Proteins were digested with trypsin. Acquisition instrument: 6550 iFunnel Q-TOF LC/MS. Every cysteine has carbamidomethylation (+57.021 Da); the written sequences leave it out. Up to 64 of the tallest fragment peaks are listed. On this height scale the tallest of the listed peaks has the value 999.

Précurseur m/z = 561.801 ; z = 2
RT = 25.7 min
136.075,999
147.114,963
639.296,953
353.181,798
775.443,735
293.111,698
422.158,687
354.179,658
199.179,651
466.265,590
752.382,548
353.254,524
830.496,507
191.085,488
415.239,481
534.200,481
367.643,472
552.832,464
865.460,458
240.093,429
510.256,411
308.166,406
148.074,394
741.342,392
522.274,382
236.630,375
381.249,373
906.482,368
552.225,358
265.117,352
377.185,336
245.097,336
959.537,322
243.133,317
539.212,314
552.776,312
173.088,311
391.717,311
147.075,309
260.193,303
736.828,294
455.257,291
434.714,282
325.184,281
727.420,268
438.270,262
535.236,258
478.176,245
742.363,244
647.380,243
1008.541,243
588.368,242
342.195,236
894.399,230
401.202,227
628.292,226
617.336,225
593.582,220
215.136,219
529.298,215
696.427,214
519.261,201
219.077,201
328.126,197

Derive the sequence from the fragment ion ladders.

In neutral form, the 2+ precursor at m/z 561.801 has a mass of 1121.587 Da.

y series (read from the C-terminus; start 19.018, water plus a proton):
y1 147.114: +128.096 = K
y2 260.193: +113.079 = L/I
y? 588.368: +328.175 = an open gap
y? 830.496: +242.128 = perhaps E + L/I, or K + N (order unknown)
y? 959.537: +129.041 = E
Taking the last y ion from MH+ leaves 163.06 = Y

The b ions, taken from the N-terminus, build up from a proton (1.007):
b2 293.111: +292.104 = perhaps E + Y (order unknown)
b3 422.158: +129.047 = E
b4 535.236: +113.078 = L/I

Partial sequence: YEEL<328.175>LK. Read L as L or I.

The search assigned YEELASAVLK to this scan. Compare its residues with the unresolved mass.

ASAV weighs 328.175, for the gap of 328.175.
Total: 1121.597 Da calculated, 1121.587 Da from the precursor.

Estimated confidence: 0.90
Fragment assignments: {"136.08": "imm. Y", "147.11": "y1", "260.19": "y2", "265.12": "a2", "293.11": "b2", "401.20": "internal ELAS", "422.16": "b3", "535.24": "b4", "588.37": "y6", "830.50": "y8", "959.54": "y9"}
Probably mixed in: SMMGAPIVYR (2+), giving b2 219.08, b5 478.18, y5 647.38, y7 775.44, y8 906.48